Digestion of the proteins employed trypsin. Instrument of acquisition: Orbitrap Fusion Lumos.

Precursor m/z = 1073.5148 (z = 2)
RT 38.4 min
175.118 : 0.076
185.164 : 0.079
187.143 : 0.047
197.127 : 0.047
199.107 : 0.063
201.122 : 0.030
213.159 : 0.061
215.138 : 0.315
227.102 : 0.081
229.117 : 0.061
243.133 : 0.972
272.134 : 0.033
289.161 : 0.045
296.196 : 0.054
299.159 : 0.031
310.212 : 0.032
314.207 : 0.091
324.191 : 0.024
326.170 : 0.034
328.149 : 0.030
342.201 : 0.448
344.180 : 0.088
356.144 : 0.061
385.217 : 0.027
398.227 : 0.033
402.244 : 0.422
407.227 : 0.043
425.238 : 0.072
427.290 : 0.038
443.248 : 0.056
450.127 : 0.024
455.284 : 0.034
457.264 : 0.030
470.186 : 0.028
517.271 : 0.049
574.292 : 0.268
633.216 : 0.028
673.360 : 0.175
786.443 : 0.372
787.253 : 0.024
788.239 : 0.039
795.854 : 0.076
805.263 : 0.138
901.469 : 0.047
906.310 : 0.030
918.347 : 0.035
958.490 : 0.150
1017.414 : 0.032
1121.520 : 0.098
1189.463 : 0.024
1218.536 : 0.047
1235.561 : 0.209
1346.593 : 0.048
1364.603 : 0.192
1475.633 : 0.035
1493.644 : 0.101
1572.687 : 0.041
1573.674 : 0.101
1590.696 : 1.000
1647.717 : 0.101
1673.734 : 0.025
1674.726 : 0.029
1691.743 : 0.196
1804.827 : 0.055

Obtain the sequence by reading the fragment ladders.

For precursor m/z 1073.5148 and charge 2+: neutral mass 2145.015 Da.

Starting from water plus a proton (19.018), the y series reads from the C-terminus:
y1 175.118: +156.100 = R
y2 289.161: +114.043 = N
y3 402.244: +113.083 = L/I
y4 517.271: +115.027 = D
y5 574.292: +57.021 = G
y6 673.360: +99.068 = V
y7 786.443: +113.083 = L/I
y8 901.469: +115.026 = D
y9 958.490: +57.021 = G
y10 1121.520: +163.030 = M(+31.99)
y11 1235.561: +114.041 = N
y12 1364.603: +129.042 = E
y13 1493.644: +129.041 = E
y14 1590.696: +97.052 = P
y15 1691.743: +101.047 = T
y16 1804.827: +113.084 = L/I
End of the y ladder to MH+: 341.20 = an unread stretch

b series read N-terminus first; origin at a proton (1.007):
b2 243.133: +242.126 = a gap that fits E + L/I, or K + N (order open)
b3 342.201: +99.068 = V
b4 455.284: +113.083 = L/I

Result: {242.126}VLTPEENM(diox)GDLVGDLNR, incomplete where a mass is shown. L = Leu or Ile.

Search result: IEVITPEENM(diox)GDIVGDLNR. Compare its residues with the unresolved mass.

IE accounts for the 242.126 gap (calc. 242.127).
The whole peptide comes to 2145.026 Da, against 2145.015 measured.

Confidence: 90%
Assigned peaks: y1 +R = 175.118 | y2 +N = 289.161 | y3 +L = 402.244 | y4 +D = 517.271 | y5 +G = 574.292 | y6 +V = 673.360 | y7 +I = 786.443 | y8 +D = 901.469 | y9 +G = 958.490 | y10 +M(diox) = 1121.520 | y11 +N = 1235.561 | y12 +E = 1364.603 | y13 +E = 1493.644 | y14 +P = 1590.696 | y14^2 = 795.854 | y15 +T = 1691.743 | y16 +I = 1804.827 | b2 +IE = 243.133 | b3 +V = 342.201 | b4 +I = 455.284 | y2-NH3 = 272.134 | y3-NH3 = 385.217 | y11-NH3 = 1218.536 | y12-H2O = 1346.593 | y13-H2O = 1475.633 | y14-H2O = 1572.687 | y14-NH3 = 1573.674 | y15-H2O = 1673.734 | y15-NH3 = 1674.726 | b3-H2O = 324.191 | a2 = 215.138 | a3 = 314.207 | a4 = 427.290 | int(VI-CO) = 185.164 | int(TP) = 199.107 | int(EV-CO) = 201.122 | int(VI) = 213.159 | int(PE) = 227.102 | int(EV) = 229.117 | int(TPE) = 328.149 | int(PEE) = 356.144 | int(EVIT) = 443.248 | int(NM(diox)GD) = 450.127 | int(PEEN) = 470.186 | int(PEENM(diox)) = 633.216